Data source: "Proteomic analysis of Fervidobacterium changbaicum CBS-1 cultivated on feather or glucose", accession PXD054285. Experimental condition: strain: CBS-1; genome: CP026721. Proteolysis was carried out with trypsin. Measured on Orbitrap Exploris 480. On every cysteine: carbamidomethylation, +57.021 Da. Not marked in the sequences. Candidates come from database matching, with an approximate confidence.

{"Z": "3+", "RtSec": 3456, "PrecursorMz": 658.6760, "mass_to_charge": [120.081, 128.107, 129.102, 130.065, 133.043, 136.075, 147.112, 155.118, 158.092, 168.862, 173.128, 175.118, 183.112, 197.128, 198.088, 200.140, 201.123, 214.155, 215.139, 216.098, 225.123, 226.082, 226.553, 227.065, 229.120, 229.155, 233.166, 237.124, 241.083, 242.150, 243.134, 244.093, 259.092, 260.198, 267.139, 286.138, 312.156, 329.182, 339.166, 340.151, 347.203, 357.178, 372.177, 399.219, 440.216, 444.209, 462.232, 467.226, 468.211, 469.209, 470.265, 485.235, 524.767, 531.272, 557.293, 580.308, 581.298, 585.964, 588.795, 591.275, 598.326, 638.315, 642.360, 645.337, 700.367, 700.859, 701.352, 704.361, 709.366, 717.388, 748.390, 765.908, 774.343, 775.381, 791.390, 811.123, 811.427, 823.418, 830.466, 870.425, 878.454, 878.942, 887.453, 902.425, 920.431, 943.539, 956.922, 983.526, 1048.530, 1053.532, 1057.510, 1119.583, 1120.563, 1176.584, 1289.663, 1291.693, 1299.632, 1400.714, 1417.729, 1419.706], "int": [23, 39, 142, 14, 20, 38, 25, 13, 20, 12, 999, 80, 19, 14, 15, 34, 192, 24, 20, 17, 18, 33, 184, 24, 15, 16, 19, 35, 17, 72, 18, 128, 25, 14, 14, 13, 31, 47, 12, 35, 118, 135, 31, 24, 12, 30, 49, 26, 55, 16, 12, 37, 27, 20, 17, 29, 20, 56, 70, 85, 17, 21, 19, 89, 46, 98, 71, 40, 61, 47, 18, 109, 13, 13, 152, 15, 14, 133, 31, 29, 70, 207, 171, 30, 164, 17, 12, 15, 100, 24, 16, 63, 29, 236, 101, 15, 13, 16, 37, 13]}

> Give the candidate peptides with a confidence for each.
SIQDIQLGAKESIEDTAR - high, 99%

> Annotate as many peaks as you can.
[(158.092, "y1-NH3+"), (173.128, "a2+"), (175.118, "y1+"), (183.112, "b2-H2O+"), (200.140, "internal AK"), (201.123, "b2+"), (214.155, "internal IQ-CO"), (215.139, "internal IE-CO"), (216.098, "internal QD-CO"), (225.123, "internal IE-H2O"), (229.120, "internal DI"), (242.150, "internal IQ"), (243.134, "internal IE"), (244.093, "internal QD"), (312.156, "b3-NH3+"), (329.182, "b3+"), (347.203, "y3+"), (357.178, "internal IQD"), (444.209, "b4+"), (462.232, "y4+"), (470.265, "internal IQDI"), (485.235, "internal QDIQ"), (524.767, "y9++"), (557.293, "b5+"), (588.795, "y11++"), (591.275, "y5+"), (645.337, "y12++"), (700.367, "y13-H2O++"), (700.859, "y13-NH3++"), (704.361, "y6+"), (709.366, "y13++"), (748.390, "b14-NH3++"), (765.908, "y14++"), (791.390, "y7+"), (823.418, "y15++"), (878.454, "y16-H2O++"), (878.942, "y16-NH3++"), (887.453, "y16++"), (902.425, "y8-H2O+"), (920.431, "y8+"), (1048.530, "y9+"), (1176.584, "y11+"), (1289.663, "y12+"), (1400.714, "y13-NH3+"), (1417.729, "y13+")]